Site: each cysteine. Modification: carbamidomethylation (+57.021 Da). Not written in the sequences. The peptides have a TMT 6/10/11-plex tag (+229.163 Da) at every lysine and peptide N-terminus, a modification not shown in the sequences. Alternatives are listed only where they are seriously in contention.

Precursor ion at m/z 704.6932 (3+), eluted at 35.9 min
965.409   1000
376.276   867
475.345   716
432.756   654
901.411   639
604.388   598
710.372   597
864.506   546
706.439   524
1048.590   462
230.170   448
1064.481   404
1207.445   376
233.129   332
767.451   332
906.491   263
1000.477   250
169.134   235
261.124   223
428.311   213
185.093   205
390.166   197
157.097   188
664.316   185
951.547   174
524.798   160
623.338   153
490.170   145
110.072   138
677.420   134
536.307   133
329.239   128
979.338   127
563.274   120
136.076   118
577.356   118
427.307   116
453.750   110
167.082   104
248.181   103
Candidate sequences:
  M[Oxidation]DATAN[Deamidated]DVPSPYEVK 0.95
Molecular formula: C86[13C]8H148N18[15N]2O32S; Calculated mass: 2111.0498 Da; Mass error: +3.8 ppm; Share of listed intensity explained: 71%; Backbone bonds with an ion: 9 of 14; From protein: Protein disulfide-isomerase A3 (Pdia3, P11598); Residues: 434-448; Species: Rattus norvegicus
Assignments:
- 376.276: y(1)
- 475.345: y(2)
- 604.388: y(3)
- 767.451: y(4)
- 864.506: y(5)
- 432.756: y(5)++
- 1048.590: y(7)
- 524.798: y(7)++
- 563.274: b(3)
- 664.316: b(4)
- 965.409: b(7)
- 1064.481: b(8)
- 623.338: y(9)-NH3++
- 901.411: b(7)-CH4SO
- 1000.477: b(8)-CH4SO
- 157.097: internal PS-CO
- 167.082: internal PS-H2O
- 185.093: internal PS
- 233.129: internal PY-CO
- 261.124: internal PY
- 390.166: internal PYE
- 136.076: imm Y
- 230.170: whole tag

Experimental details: Source species: Rattus norvegicus. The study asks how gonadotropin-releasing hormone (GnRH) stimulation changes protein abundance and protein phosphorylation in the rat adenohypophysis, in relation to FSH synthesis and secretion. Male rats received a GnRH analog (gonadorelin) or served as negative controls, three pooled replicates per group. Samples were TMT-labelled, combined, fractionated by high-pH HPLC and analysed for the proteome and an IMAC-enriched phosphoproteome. Proteolysis was carried out with trypsin. Instrument: Q Exactive HF, HCD.